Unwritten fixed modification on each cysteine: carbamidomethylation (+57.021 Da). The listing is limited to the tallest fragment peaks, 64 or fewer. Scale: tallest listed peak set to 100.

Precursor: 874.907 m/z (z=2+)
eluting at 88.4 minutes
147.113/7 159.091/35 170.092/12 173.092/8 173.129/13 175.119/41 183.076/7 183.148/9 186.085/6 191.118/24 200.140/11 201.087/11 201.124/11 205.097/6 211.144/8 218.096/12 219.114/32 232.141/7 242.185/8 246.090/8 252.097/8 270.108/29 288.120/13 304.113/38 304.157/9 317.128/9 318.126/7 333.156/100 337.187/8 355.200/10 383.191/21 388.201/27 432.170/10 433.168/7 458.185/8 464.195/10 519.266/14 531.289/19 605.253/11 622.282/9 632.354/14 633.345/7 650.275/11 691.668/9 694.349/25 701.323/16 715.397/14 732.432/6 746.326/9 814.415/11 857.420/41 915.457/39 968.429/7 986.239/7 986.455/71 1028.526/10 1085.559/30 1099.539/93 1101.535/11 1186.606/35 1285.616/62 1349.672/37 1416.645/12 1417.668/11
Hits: {"FANMWLEYYNLER": "high"}
Modified residues: none; Organism: Bos taurus; Neutral mass: 1747.799 Da
Peak assignments:
- immonium W, 159.091
- y1, 175.119
- int. AN, 186.085
- a2, 191.118
- int. NM-CO, 218.096
- b2, 219.114
- int. NM, 246.090
- y2, 304.157
- int. ANM, 317.128
- int. MW, 318.126
- b3, 333.156
- int. NMW, 432.170
- b4, 464.195
- y4, 531.289
- a5, 622.282
- b5, 650.275
- y5, 694.349
- b6-NH3, 746.326
- y6, 857.420
- y7, 986.455
- y8, 1099.539
- y9, 1285.616
- y10, 1416.645
Probably mixed in: EASIYTGITLSEYFR (2+), giving b2 201.087, b3 288.120, y5 701.323, y7 915.457, y9 1085.559, y10 1186.606, y11 1349.672

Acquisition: The sample derives from Bos taurus. Sample conditions: material: anterior pituitary; time: 21 weeks of age. enzyme=trypsin. Fragmentation by HCD; spectra measured on Q Exactive HF.